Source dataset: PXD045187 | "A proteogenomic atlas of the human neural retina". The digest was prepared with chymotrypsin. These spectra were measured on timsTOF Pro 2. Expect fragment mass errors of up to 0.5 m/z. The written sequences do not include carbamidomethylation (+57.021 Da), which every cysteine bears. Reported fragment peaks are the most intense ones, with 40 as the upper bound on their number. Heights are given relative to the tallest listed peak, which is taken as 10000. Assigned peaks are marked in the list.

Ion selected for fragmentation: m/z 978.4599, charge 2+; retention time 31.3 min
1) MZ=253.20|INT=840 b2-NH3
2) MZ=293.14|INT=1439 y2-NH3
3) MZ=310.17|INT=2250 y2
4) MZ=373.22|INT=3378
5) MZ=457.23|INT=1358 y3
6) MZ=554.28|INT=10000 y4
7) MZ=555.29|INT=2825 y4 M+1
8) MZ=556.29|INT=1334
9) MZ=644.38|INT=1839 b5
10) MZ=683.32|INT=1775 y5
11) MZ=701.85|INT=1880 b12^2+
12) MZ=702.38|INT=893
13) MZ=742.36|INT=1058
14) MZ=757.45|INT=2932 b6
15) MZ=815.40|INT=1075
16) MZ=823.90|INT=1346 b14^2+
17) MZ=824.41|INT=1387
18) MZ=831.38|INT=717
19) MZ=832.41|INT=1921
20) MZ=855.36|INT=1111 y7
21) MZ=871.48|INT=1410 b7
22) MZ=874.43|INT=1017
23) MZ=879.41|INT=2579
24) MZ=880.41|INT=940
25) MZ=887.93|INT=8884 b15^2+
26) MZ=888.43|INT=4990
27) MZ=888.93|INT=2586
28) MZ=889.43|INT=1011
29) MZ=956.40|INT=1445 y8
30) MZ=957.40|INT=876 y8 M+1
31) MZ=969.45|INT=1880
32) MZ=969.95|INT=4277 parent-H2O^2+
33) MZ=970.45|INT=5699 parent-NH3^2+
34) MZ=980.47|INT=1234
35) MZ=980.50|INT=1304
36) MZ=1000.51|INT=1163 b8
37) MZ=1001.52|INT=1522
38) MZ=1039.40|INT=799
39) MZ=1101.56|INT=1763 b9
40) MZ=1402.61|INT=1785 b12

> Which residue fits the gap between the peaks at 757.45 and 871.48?
Gap of 114.03 observed, consistent with residue mass 114.04 for asparagine (N).

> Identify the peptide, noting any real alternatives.
IRTCLLNETGDEPFQY 0.99

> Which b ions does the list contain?
b5, b6, b7, b8, b9, b12, b14 and b15.

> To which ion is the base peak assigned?
The peak at m/z 554.28 comes from y4, that is, the last 4 residues (PFQY), charge 1+.